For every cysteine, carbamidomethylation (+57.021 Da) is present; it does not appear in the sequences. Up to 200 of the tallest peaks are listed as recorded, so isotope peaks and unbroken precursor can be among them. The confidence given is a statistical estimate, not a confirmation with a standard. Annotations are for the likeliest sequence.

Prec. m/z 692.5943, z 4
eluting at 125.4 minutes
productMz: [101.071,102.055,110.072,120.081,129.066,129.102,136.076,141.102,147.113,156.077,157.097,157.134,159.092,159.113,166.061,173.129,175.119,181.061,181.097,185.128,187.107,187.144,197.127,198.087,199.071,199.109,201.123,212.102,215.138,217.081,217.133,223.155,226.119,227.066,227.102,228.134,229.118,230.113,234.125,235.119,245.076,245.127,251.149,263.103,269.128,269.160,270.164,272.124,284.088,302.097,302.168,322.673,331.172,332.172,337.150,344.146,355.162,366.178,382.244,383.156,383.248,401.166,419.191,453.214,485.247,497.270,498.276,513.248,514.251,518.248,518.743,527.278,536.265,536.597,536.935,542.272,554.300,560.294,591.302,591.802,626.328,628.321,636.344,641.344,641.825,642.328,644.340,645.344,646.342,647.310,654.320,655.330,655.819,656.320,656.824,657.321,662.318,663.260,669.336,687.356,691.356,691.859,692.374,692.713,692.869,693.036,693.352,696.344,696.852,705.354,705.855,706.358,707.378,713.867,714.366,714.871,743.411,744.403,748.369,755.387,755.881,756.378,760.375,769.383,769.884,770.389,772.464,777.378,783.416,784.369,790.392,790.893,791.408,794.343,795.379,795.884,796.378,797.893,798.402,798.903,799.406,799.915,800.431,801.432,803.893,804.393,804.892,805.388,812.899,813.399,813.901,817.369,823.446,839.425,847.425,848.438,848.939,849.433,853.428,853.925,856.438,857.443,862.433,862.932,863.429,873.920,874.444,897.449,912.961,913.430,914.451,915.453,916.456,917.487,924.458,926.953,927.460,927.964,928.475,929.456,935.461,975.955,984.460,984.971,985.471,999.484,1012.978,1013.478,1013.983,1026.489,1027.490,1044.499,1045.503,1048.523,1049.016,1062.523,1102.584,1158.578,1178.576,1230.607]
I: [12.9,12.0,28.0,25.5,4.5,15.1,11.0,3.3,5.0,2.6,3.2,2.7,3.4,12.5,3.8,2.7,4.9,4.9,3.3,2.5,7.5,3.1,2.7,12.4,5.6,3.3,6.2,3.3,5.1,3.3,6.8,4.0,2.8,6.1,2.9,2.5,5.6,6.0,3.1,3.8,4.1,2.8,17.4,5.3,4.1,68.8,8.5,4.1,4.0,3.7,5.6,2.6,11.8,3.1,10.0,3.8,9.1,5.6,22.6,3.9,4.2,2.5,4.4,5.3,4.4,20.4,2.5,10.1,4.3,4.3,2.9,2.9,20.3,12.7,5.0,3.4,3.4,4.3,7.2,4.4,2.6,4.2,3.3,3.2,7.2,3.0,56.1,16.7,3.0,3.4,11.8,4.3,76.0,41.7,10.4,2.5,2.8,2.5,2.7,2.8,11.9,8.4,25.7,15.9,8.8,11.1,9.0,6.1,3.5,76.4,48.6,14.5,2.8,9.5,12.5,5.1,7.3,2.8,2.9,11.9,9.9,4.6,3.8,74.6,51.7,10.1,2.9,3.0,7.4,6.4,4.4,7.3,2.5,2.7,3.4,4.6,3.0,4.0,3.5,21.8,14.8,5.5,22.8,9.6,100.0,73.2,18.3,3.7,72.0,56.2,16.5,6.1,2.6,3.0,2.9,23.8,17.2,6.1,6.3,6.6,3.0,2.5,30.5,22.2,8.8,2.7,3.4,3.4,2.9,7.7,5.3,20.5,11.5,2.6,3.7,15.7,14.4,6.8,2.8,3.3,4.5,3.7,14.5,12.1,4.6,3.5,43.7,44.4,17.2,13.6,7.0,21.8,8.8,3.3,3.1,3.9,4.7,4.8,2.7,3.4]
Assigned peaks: 269.16 y2 +HL, 382.24 y3 +I, 497.27 y4 +D, 644.34 y5 +F, 322.67 y5^2+, 743.41 y6 +V, 800.43 y7 +G, 915.45 y8 +D, 1044.50 y9 +E, 1230.61 y11 +SV, 748.37 y19^3+, 331.17 b3 +SSR, 654.32 b6 +PPE, 591.30 b10^2+, 655.82 b11^2+ +E, 705.35 b12^2+ +V, 769.38 b13^2+ +Q, 812.90 b14^2+ +S, 542.27 b14^3+, 862.43 b15^2+ +V, 926.95 b16^2+ +E, 984.46 b17^2+ +D, 1012.98 b18^2+ +G, 251.15 y2-18, 626.33 y5-18, 897.45 y8-18, 1026.49 y9-18, 1048.52 y18-18^2+, 647.31 b11-17^2+, 696.34 b12-18^2+, 760.38 b13-18^2+, 803.89 b14-18^2+, 853.43 b15-18^2+, 975.96 b17-17^2+, 129.10 internal GV-28, 157.10 internal GV, 159.11 internal SV-28, 187.11 internal SV, 199.11 internal PE-28, 201.12 internal EV-28, 217.08 internal ED-28, 227.07 internal ED-18, 227.10 internal PE, 228.13 internal VQ, 229.12 internal EV, 245.08 internal ED, 263.10 internal FD, 272.12 internal DGV, 284.09 internal EDG-18, 302.10 internal EDG, 344.15 internal VED, 366.18 internal DIH, 401.17 internal VEDG, 419.19 internal DGVF, 513.25 internal FDIH, 101.07 imm(Q), 102.06 imm(E), 110.07 imm(H), 120.08 imm(F), 270.16 y2 iso1, 332.17 b3 iso1, 383.25 y3 iso1, 498.28 y4 iso1, 514.25 internal FDIH iso1, 591.80 b10^2+ iso1, 645.34 y5 iso1, 646.34 y5 iso2, 655.33 b6 iso1, 656.32 b11^2+ iso1, 656.82 b11^2+ iso2, 657.32 b11^2+ iso3, 696.85 b12-18^2+ iso1, 705.86 b12^2+ iso1, 706.36 b12^2+ iso2, 769.88 b13^2+ iso1, 770.39 b13^2+ iso2, 801.43 y7 iso1, 804.39 b14-18^2+ iso1, 804.89 b14-18^2+ iso2, 805.39 b14-18^2+ iso3, 813.40 b14^2+ iso1, 813.90 b14^2+ iso2, 853.93 b15-18^2+ iso1, 862.93 b15^2+ iso1, 863.43 b15^2+ iso2, 916.46 y8 iso1, 927.46 b16^2+ iso1, 927.96 b16^2+ iso2, 1013.48 b18^2+ iso1, 1013.98 b18^2+ iso2, 1027.49 y9-18 iso1, 1045.50 y9 iso1, 1049.02 y18-18^2+ iso1
Best candidate: SSRPPEIREEEVQSVEDGVFDIHL
Confidence: 0.99
Modified residues: none
Elemental formula: C119H187N33O43
Calculated mass: 2766.3461 Da
Mass error: +0.7 ppm
Intensity explained: 72%
Bond coverage: 16 of 23

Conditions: This one is from Mus musculus. Experimental condition: genotype: wild type; material: spleen; extract: integral membrane fraction (carbonate-extracted); time: adult. Protein digestion was performed with trypsin.